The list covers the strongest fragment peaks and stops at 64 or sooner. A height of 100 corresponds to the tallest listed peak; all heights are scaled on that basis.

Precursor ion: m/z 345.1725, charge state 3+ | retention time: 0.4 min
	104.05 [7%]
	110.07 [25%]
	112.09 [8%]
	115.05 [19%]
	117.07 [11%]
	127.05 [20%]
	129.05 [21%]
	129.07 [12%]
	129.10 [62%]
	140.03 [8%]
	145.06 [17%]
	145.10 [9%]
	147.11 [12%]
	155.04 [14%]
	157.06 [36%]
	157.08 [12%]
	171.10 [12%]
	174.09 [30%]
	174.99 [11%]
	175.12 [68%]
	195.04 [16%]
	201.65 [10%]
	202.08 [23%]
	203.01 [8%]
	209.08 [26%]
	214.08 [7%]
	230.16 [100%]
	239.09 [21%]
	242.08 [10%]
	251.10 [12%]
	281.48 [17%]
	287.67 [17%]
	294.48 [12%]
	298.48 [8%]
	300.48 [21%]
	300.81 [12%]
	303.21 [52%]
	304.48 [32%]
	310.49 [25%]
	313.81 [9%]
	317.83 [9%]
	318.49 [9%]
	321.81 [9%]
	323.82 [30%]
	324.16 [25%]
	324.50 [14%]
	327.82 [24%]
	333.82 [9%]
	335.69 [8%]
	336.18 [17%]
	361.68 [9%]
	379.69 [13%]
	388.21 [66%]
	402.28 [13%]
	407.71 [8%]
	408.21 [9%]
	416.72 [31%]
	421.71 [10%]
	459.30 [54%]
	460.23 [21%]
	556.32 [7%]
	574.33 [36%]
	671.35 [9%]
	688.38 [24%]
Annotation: 175.12 y1 +R, 303.21 y2 +K, 402.28 y3 +V, 201.65 y3(2+), 459.30 y4 +G, 230.16 y4(2+), 574.33 y5 +D, 287.67 y5(2+), 688.38 y6 +N, 388.21 y7(2+) +S, 416.72 y8(2+) +G, 460.23 y9(2+) +S, 202.08 b2 +NS, 556.32 y5-H2O, 671.35 y6-NH3, 335.69 y6-H2O(2+), 336.18 y6-NH3(2+), 379.69 y7-NH3(2+), 407.71 y8-H2O(2+), 242.08 b3-NH3, 174.09 a2, 117.07 internal SG-CO, 127.05 internal SG-H2O, 145.06 internal SG, 112.09 immonium R-NH3, 408.21 y8-H2O(2+) M+1
Assignment: NSGSNDGVKR, 99%
Mass error: +0.8 ppm
Cleavages seen: 9 of 9
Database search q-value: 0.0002

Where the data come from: The origin of the sample is Salmo salar. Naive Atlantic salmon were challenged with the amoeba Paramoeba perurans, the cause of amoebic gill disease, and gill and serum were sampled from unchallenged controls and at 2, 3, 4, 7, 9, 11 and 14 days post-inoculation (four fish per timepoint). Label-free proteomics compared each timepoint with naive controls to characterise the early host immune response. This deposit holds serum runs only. Cleaved with trypsin. Instrument: Q Exactive (fragmentation by HCD).